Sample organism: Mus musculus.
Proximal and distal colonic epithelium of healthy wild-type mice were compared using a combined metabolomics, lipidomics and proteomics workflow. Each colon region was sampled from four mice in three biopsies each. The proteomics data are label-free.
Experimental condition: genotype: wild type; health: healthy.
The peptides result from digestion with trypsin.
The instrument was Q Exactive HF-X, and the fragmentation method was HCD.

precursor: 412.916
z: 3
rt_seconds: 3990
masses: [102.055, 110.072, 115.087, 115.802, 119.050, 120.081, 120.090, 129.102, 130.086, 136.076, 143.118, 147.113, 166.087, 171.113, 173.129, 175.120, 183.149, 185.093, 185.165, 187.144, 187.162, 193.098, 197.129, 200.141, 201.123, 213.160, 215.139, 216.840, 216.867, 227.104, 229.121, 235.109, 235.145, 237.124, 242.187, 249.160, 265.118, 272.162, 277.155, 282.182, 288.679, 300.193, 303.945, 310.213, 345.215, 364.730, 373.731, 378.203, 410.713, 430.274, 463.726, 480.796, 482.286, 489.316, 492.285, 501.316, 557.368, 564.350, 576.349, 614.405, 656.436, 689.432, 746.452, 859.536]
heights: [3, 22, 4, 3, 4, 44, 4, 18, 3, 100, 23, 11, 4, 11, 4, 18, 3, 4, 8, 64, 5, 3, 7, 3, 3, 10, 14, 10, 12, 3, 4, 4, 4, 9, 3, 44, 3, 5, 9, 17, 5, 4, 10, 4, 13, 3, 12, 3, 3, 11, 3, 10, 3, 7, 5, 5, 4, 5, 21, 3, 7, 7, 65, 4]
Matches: {"YLTIGLSSVKR": 0.99}
Formula: C56H97N15O16; Intensity explained: 62%; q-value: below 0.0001; Species: Mus musculus; Observed mass: 1235.726 Da; Order taken from the database: Y1-L2, S8-K10
Fragment ions:
ion	m/z
Imm-Y	136.076
y(7)	746.452
LT-CO internal	187.144
a(2)	249.160
IG-CO internal	143.118
y(5)	576.349
y(1)	175.120
LT internal	215.139
y(6)^2	345.215
y(7)^2	373.731
IG internal	171.113
y(8)^2	430.274
y(9)^2	480.796
b(2)	277.155
LT-H2O internal	197.129
y(6)	689.432
y(4)	489.316
TIG internal	272.162
y(5)^2	288.679
y(8)	859.536
LS-CO internal	173.129
LS internal	201.123
y(7)-H2O^2	364.730
b(3)	378.203